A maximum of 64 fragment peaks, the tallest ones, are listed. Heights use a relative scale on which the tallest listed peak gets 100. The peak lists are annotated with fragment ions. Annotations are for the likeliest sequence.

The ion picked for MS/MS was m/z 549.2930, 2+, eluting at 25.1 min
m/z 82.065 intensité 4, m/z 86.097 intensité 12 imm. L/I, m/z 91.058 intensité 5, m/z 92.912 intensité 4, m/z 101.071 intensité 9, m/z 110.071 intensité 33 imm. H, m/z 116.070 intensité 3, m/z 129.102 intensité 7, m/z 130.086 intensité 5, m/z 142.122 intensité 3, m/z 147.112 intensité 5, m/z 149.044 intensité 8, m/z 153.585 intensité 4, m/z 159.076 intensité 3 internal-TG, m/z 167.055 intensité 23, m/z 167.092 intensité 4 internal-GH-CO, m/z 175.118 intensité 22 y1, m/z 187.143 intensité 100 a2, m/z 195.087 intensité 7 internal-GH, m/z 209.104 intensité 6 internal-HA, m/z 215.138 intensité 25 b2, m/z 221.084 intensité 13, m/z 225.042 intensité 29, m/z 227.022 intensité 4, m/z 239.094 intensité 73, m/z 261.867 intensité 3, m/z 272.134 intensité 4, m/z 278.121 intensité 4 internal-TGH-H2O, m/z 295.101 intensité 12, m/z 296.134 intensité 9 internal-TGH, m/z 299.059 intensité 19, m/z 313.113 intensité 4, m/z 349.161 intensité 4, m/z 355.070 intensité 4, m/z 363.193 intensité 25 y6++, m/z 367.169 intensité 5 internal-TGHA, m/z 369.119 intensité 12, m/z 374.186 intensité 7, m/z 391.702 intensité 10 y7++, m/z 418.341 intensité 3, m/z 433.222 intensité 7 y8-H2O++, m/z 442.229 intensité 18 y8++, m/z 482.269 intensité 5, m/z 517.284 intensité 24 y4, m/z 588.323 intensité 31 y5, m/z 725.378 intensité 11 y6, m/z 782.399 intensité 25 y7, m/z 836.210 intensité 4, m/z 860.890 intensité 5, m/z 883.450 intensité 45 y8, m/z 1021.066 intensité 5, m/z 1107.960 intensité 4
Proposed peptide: TLTGHAGWVR
Confidence: 99%
Formula: C49H76N16O13
Monoisotopic mass: 1096.5778 Da
Precursor error: -5.8 ppm
Backbone bonds with an ion: 6 of 9
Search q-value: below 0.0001
Protein match: Uncharacterized protein (NITMOv2_3628, A0A0K2GGD6)
Residues: 284-293
Order not shown by the fragments: T1-L2, G7-V9

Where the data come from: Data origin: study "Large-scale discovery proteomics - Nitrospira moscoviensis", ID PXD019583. The sample is from Nitrospira moscoviensis. Sample conditions: run type: fraction series; strain: M-1; genome: NZ_CP011801.1; material: cells; medium: NOB mineral salts medium with nitrite; setting: membrane bioreactor, steady state; extract: soluble protein fraction, high pH reversed-phase fractionated; fraction: high pH fraction 6. The digesting enzyme was trypsin. Instrument | Q Exactive.